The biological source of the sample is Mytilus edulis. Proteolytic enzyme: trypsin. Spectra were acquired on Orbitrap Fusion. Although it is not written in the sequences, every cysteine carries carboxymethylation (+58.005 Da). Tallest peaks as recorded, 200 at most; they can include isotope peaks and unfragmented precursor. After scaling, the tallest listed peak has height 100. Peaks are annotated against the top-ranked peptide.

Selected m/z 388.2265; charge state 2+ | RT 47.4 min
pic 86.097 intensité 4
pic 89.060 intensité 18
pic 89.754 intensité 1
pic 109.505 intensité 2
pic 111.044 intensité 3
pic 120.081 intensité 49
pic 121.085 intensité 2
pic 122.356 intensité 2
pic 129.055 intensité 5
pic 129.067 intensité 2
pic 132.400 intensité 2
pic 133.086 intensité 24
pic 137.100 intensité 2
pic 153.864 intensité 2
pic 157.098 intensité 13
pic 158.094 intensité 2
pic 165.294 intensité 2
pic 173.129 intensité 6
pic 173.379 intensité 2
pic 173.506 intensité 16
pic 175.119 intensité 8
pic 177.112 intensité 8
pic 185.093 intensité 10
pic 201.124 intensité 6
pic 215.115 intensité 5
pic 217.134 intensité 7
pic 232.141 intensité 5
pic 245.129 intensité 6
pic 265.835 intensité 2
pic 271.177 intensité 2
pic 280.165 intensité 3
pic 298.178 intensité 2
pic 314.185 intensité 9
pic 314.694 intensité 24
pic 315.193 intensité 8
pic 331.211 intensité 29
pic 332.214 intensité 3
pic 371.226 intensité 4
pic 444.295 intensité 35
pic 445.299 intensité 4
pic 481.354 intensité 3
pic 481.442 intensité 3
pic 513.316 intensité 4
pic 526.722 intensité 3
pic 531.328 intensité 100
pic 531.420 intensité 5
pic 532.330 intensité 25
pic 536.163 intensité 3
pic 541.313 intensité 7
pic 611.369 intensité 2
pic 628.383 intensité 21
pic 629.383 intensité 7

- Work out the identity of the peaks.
  175.119 (y1 +R); 232.141 (y2 +G); 331.211 (y3 +V); 444.295 (y4 +I); 531.328 (y5 +S); 628.383 (y6 +P); 314.694 (y6++); 245.129 (b2 +FP); 158.094 (y1-NH3); 215.115 (y2-NH3); 314.185 (y3-NH3); 513.316 (y5-H2O); 217.134 (a2); 157.098 (int. VG); 173.129 (int. SI-CO); 185.093 (int. PS); 201.124 (int. SI); 280.165 (int. PSI-H2O); 298.178 (int. PSI); 86.097 (imm L/I); 120.081 (imm F); 121.085 (imm F isotope); 315.193 (y6++ isotope); 332.214 (y3 isotope); 445.299 (y4 isotope); 532.330 (y5 isotope); 629.383 (y6 isotope)

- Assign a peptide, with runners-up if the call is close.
  1) FPSIVGR: 99%

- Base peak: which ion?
  m/z: 531.328 | Ion: y5 | Description: the last 5 residues (SIVGR), charge 1+

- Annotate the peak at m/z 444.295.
  That's y4 at m/z 444.295, in other words the last 4 residues (IVGR), charge 1+.

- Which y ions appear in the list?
  y1, y2, y3, y4, y5 and y6.